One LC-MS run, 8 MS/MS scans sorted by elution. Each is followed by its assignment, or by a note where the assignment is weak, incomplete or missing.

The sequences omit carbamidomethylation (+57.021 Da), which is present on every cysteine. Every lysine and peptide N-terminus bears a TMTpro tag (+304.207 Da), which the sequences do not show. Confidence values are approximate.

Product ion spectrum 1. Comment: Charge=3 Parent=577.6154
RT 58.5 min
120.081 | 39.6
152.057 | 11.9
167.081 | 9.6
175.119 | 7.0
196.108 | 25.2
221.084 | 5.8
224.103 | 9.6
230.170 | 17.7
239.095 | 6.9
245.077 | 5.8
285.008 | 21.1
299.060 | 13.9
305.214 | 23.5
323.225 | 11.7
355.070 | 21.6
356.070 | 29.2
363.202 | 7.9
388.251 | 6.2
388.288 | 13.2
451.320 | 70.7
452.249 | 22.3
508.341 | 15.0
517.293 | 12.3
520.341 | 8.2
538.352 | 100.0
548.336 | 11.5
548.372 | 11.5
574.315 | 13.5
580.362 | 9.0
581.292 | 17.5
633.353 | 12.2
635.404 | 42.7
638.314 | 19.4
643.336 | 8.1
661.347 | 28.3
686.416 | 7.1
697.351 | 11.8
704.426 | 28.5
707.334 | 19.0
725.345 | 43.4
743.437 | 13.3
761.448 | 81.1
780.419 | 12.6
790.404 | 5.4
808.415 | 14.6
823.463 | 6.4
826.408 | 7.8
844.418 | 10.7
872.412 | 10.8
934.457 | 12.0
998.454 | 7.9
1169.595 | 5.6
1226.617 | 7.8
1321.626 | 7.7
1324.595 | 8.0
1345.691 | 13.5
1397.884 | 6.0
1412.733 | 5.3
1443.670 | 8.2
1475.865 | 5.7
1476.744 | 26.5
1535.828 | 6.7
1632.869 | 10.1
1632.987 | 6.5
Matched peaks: 451.320 = y1 +K, 538.352 = y2 +S, 635.404 = y3 +P, 452.249 = b1 +M(+15.99), 581.292 = b2 +E, 638.314 = b3 +G, 725.345 = b4 +S, 872.412 = b5 +F, 520.341 = y2-H2O, 704.426 = y4-H3PO4, 761.448 = y5-H3PO4, 517.293 = b2-CH4SO, 574.315 = b3-CH4SO, 661.347 = b4-CH4SO, 707.334 = b4-H2O, 808.415 = b5-CH4SO, 998.454 = b7-H3PO4, 697.351 = a4, 844.418 = a5, 120.081 = Imm-F, 305.214 = intact tag
Candidate peptides:
1. M(+15.99)EGSFGS(+79.97)PSK (0.99)

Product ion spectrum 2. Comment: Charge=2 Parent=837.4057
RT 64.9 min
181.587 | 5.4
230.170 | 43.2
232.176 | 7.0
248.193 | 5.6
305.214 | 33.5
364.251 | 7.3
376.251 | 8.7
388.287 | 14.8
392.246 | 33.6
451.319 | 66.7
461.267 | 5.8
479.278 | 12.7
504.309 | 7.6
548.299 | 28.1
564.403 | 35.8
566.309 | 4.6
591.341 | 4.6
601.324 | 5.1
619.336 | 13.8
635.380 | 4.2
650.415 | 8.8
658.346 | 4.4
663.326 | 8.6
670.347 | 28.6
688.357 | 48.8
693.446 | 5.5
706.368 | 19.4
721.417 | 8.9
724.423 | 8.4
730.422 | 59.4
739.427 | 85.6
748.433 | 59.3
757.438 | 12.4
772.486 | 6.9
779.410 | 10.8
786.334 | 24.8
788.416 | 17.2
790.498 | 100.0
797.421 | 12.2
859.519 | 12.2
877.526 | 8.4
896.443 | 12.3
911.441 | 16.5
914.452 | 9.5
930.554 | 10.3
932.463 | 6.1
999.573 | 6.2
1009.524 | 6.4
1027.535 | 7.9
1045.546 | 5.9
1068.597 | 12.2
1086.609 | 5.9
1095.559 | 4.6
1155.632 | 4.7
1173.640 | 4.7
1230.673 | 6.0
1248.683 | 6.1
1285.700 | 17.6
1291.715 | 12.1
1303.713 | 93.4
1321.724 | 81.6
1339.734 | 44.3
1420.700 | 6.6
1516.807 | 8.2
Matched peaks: 451.319 = y1 +K, 564.403 = y2 +L, 693.446 = y3 +E, 790.498 = y4 +P, 392.246 = b1 +S, 479.278 = b2 +S, 772.486 = y4-H2O, 859.519 = y5-H3PO4, 930.554 = y6-H3PO4, 461.267 = b2-H2O, 548.299 = b3-H3PO4, 619.336 = b4-H3PO4, 786.334 = b5-H3PO4, 364.251 = a1, 788.416 = precursor-H3PO4^2+, 305.214 = intact tag
Candidate peptides:
1. SSS(+79.97)AS(+79.97)PELK (0.95)

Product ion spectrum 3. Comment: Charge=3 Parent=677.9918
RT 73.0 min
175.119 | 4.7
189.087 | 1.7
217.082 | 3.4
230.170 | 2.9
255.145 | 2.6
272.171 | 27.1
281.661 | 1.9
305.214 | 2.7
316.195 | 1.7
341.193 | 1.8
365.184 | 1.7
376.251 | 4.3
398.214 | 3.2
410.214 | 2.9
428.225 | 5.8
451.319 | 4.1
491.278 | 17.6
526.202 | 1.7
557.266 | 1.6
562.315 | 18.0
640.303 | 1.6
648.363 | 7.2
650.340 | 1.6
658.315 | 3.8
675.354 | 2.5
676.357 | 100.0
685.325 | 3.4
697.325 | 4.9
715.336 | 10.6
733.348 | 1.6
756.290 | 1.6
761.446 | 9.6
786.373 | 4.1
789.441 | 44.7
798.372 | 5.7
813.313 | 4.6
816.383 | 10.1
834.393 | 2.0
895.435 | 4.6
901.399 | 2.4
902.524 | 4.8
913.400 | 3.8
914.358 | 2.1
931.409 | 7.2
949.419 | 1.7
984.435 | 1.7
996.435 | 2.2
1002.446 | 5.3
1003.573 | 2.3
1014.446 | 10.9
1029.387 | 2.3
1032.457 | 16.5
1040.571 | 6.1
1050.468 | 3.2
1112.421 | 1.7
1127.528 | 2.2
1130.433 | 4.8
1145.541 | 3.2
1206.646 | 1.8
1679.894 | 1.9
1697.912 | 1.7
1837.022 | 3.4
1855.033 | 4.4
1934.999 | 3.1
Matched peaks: 175.119 = y1 +R, 272.171 = y2 +P, 526.202 = y4 +SS(+79.97), 756.290 = y6 +TE, 813.313 = y7 +G, 914.358 = y8 +T, 1029.387 = y9 +D, 1130.433 = y10 +T, 376.251 = b1 +A, 491.278 = b2 +D, 562.315 = b3 +A, 676.357 = b4 +N, 789.441 = b5 +L, 902.524 = b6 +L, 1003.573 = b7 +T, 255.145 = y2-NH3, 341.193 = y3-H3PO4, 428.225 = y4-H3PO4, 557.266 = y5-H3PO4, 658.315 = y6-H3PO4, 715.336 = y7-H3PO4, 816.383 = y8-H3PO4, 931.409 = y9-H3PO4, 1032.457 = y10-H3PO4, 1112.421 = y10-H2O, 1145.541 = y11-H3PO4, 648.363 = a4, 761.446 = a5, 189.087 = int TD-CO, 217.082 = int TD, 305.214 = intact tag
Candidate peptides:
1. ADANLLTDTGTESS(+79.97)PR (0.95)
2. ADANLLTDTGTES(+79.97)SPR (0.05)
Same sequence; the site is what is uncertain.

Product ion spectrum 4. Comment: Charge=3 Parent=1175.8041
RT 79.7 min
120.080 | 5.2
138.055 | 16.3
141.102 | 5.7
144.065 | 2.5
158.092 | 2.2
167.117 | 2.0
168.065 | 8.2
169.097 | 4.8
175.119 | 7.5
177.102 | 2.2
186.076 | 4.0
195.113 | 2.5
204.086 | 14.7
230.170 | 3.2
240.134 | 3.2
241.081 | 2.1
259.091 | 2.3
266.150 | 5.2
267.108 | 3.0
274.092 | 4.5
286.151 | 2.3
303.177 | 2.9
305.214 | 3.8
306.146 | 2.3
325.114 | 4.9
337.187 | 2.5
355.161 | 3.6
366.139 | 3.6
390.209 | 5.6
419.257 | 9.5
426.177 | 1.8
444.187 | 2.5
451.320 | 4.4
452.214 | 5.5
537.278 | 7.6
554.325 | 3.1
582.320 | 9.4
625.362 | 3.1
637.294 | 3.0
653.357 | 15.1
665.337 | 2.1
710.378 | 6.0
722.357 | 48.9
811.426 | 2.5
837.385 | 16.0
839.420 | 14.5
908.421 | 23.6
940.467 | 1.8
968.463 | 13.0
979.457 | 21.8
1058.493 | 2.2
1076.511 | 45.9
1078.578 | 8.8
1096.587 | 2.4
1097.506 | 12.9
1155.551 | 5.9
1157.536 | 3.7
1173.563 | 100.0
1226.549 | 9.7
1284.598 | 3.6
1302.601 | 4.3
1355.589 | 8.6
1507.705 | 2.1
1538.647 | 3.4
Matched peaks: 175.119 = y1 +R, 303.177 = y3 +GA, 390.209 = y4 +S, 537.278 = y5 +F, 665.337 = y6 +Q, 722.357 = y7 +G, 837.385 = y8 +D, 908.421 = y9 +A, 979.457 = y10 +A, 1076.511 = y11 +P, 1173.563 = y12 +P, 1302.601 = y13 +E, 419.257 = b1 +N, 582.320 = b2 +Y, 653.357 = b3 +A, 710.378 = b4 +G, 839.420 = b5 +E, 968.463 = b6 +E, 1097.506 = b7 +E, 1226.549 = b8 +E, 1355.589 = b9 +E, 158.092 = y1-NH3, 286.151 = y3-NH3, 1058.493 = y11-H2O, 1155.551 = y12-H2O, 1284.598 = y13-H2O, 1538.647 = b12-H3PO4, 554.325 = a2, 625.362 = a3, 811.426 = a5, 940.467 = a6, 141.102 = int PA-CO, 167.117 = int PP-CO, 169.097 = int PA, 195.113 = int PP, 240.134 = int PAA, 241.081 = int EE-H2O, 259.091 = int EE, 266.150 = int PPA, 337.187 = int PPAA, 355.161 = int PAAD, 452.214 = int PPAAD, 120.080 = Imm-F, 305.214 = intact tag
Candidate peptides:
1. NYAGEEEEEGS(+79.97)GSS(+79.97)EGFEPPAADGQFSGAR (0.40)
2. NYAGEEEEEGS(+79.97)GS(+79.97)SEGFEPPAADGQFSGAR (0.35)
3. NYAGEEEEEGSGS(+79.97)S(+79.97)EGFEPPAADGQFSGAR (0.20)
Same sequence; the site is what is uncertain.

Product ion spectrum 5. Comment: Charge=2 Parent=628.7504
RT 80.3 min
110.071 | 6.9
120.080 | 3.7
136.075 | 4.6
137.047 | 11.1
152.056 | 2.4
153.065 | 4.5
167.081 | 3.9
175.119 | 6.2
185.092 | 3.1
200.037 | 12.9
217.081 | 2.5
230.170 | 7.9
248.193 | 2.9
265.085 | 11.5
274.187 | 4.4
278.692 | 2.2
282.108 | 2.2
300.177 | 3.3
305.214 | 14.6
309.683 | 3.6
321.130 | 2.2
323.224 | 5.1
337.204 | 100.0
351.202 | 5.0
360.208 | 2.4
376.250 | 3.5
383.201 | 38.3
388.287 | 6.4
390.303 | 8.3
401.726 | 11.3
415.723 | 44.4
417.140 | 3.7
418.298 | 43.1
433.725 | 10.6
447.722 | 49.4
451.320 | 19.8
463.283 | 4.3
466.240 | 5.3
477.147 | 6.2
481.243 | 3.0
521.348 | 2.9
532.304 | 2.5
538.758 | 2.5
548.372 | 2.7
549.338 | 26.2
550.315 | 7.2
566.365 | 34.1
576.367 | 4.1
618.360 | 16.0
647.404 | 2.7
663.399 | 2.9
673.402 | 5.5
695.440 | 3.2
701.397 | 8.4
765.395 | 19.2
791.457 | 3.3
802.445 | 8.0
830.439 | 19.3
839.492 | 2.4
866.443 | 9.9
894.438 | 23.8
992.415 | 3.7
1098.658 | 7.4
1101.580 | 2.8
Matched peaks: 265.085 = y2 +MD, 418.298 = b1 +L, 549.338 = b2 +M, 992.415 = b5 +S(+79.97)M(+15.99)E, 618.360 = b3-H3PO4, 765.395 = b4-H3PO4, 894.438 = b5-H3PO4, 390.303 = a1, 521.348 = a2, 305.214 = intact tag
Candidate peptides:
1. LMS(+79.97)M(+15.99)EMD (0.99)

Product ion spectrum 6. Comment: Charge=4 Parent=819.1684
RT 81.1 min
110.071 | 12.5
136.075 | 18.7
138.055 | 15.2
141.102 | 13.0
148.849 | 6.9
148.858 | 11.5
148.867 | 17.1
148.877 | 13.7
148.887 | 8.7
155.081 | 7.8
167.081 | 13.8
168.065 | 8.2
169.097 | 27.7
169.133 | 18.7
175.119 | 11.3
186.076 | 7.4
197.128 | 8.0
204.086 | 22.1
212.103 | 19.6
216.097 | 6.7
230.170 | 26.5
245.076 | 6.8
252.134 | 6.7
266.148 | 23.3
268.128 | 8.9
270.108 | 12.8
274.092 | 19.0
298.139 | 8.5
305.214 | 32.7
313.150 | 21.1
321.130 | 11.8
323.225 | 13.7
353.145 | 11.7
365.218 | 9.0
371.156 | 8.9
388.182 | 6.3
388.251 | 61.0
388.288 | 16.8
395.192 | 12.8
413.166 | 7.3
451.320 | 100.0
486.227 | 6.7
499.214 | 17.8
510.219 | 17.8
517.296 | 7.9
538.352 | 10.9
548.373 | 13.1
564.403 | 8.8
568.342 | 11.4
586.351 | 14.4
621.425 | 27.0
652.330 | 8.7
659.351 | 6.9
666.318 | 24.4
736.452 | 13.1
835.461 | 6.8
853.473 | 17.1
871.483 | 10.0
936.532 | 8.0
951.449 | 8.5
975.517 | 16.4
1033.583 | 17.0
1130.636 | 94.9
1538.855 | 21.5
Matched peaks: 451.320 = y1 +K, 564.403 = y2 +I, 621.425 = y3 +G, 736.452 = y4 +D, 936.532 = y6 +AE, 1033.583 = y7 +P, 517.296 = y7^2+, 1130.636 = y8 +P, 486.227 = b1 +T(+79.97), 586.351 = b3-H3PO4, 666.318 = b3-H2O, 871.483 = b6-H3PO4, 951.449 = b6-H2O, 266.148 = int PAP, 270.108 = int PGD, 298.139 = int PAE, 313.150 = int PNT, 365.218 = int PAPV, 371.156 = int TPGD, 395.192 = int PPAE, 413.166 = int PAED, 499.214 = int PGDTQ, 510.219 = int PPAED, 305.214 = intact tag
Candidate peptides:
1. T(+79.97)PTPSTPGDTQPNTPAPVPPAEDGIK (0.90)

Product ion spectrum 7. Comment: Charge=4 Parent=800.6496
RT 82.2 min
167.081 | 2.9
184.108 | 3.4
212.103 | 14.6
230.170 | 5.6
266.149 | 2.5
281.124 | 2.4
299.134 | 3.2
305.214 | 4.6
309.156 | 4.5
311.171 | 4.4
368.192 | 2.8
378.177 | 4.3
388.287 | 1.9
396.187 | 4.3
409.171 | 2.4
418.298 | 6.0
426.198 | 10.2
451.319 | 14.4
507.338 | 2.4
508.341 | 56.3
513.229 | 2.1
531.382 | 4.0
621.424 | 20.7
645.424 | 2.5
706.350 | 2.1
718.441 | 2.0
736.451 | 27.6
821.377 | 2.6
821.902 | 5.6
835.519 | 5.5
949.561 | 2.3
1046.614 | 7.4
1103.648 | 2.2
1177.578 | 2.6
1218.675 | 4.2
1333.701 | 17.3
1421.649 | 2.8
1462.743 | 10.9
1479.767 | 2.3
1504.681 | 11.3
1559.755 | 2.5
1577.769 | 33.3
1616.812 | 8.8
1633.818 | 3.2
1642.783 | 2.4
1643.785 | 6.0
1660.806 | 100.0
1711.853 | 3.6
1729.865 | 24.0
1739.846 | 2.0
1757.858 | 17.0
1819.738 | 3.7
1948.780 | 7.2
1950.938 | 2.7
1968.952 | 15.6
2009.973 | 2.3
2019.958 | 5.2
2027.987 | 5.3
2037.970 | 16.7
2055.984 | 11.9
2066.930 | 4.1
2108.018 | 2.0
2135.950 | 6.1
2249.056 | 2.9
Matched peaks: 451.319 = y1 +K, 508.341 = y2 +G, 621.424 = y3 +L, 736.451 = y4 +D, 835.519 = y5 +V, 949.561 = y6 +N, 1046.614 = y7 +P, 418.298 = b1 +L, 531.382 = b2 +L, 645.424 = b3 +N, 1103.648 = b7, 1218.675 = b8 +D, 1333.701 = b9 +D, 1462.743 = b10 +E, 1577.769 = b11 +D, 2066.930 = b15, 718.441 = y4-H2O, 1559.755 = b11-H2O, 1660.806 = b12-H3PO4, 1757.858 = b13-H3PO4, 1968.952 = b15-H3PO4, 2055.984 = b16-H3PO4, 2135.950 = b16-H2O, 184.108 = int PN-CO, 212.103 = int PN, 281.124 = int PNS-H2O, 299.134 = int PNS, 309.156 = int PPN, 311.171 = int PNV, 396.187 = int PPNS, 426.198 = int PNVD, 305.214 = intact tag
Candidate peptides:
1. LLNSTNRDDEDT(+79.97)PPNSPNVDLGK (0.80)
2. LLNSTNRDDEDTPPNS(+79.97)PNVDLGK (0.15)
Same sequence; the site is what is uncertain.

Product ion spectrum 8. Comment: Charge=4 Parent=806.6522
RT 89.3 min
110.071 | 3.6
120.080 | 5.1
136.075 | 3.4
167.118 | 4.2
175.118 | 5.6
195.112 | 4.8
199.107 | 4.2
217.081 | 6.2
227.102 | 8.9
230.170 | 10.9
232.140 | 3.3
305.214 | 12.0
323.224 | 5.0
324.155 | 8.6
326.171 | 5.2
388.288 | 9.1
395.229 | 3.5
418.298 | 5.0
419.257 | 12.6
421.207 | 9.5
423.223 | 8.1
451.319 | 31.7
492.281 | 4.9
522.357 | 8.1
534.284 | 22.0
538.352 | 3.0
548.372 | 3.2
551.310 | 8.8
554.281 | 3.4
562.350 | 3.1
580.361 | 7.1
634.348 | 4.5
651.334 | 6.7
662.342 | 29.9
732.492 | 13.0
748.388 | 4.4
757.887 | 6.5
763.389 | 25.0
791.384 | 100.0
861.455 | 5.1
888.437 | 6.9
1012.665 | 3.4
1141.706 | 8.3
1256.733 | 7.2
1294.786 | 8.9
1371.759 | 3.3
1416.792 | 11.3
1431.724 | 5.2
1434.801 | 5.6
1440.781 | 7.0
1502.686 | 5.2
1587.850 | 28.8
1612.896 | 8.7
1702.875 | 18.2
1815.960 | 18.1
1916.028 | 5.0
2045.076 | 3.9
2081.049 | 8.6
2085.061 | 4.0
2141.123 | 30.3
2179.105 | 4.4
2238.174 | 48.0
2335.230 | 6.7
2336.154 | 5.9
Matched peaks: 451.319 = y1 +K, 580.361 = y2 +E, 1012.665 = y3 +K, 1141.706 = y4 +E, 1256.733 = y5 +D, 1371.759 = y6 +D, 2336.154 = y14, 419.257 = b1 +N, 534.284 = b2 +D, 662.342 = b3 +Q, 791.384 = b4 +E, 888.437 = b5 +P, 562.350 = y2-H2O, 1440.781 = y7-H3PO4, 1587.850 = y8-H3PO4, 1702.875 = y9-H3PO4, 1815.960 = y10-H3PO4, 2141.123 = y13-H3PO4, 2238.174 = y14-H3PO4, 2335.230 = y15-H3PO4, 634.348 = a3, 763.389 = a4, 167.118 = int PP-CO, 195.112 = int PP, 199.107 = int EP-CO, 227.102 = int EP, 324.155 = int EPP, 326.171 = int PEV, 421.207 = int EPPP, 423.223 = int PPEV, 554.281 = int PEVLD, 651.334 = int PPEVLD, 120.080 = Imm-F, 305.214 = intact tag
Candidate peptides:
1. NDQEPPPEVLDFS(+79.97)DDEKEK (0.99)

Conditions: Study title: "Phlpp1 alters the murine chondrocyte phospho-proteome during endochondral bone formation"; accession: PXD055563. Derived from Mus musculus. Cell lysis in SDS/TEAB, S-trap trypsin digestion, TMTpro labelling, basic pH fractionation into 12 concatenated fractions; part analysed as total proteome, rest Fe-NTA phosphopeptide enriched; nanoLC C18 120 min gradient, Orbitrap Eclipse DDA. Sample details: material: chondrocytes; extract: phosphopeptide enriched (Fe-NTA); fraction: 11. The sample was digested using trypsin.